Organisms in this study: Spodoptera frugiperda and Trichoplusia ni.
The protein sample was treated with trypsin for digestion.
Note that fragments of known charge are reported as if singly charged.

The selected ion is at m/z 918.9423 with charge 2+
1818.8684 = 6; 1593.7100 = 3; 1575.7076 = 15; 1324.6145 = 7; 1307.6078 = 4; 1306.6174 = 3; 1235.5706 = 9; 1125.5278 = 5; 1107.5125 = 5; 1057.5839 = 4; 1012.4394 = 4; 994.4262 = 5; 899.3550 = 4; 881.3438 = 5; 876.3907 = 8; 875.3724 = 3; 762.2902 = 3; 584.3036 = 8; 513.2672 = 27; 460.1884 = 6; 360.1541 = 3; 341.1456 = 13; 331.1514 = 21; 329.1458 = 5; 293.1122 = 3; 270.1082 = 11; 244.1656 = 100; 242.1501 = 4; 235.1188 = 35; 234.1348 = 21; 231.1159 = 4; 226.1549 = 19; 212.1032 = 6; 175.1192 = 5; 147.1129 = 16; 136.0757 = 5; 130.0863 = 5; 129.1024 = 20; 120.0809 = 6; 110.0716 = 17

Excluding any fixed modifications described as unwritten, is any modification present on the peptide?
Negative.

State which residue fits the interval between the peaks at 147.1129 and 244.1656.
Between the peaks lies a gap of 97.0527, matching proline (P), for which the residue mass is 97.0528.

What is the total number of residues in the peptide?
Residues: 16.

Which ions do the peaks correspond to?
147.1129 = y_1 +K, 244.1656 = y_2 +P, 513.2672 = y_5 +PGD, 584.3036 = y_6 +A, 235.1188 = b_2 +HP, 899.3550 = b_7, 1012.4394 = b_8 +L, 1125.5278 = b_9 +L, 1324.6145 = b_11 +QA, 1593.7100 = b_14 +PGD, 129.1024 = y_1-H2O, 130.0863 = y_1-NH3, 226.1549 = y_2-H2O, 331.1514 = b_3-H2O, 881.3438 = b_7-H2O, 994.4262 = b_8-H2O, 1107.5125 = b_9-H2O, 1235.5706 = b_10-H2O, 1306.6174 = b_11-H2O, 1575.7076 = b_14-H2O, 212.1032 = int. PN, 242.1501 = int. LQ, 270.1082 = int. PGD, 293.1122 = int. EY, 341.1456 = int. PNE, 762.2902 = int. PNEYEE, 110.0716 = imm(H), 136.0757 = imm(Y)

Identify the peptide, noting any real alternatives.
HPNEYEELLQAPGDPK (almost certain, 99%)

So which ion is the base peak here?
It is y_2 at m/z 244.1656: the last 2 residues (PK), charge 1+.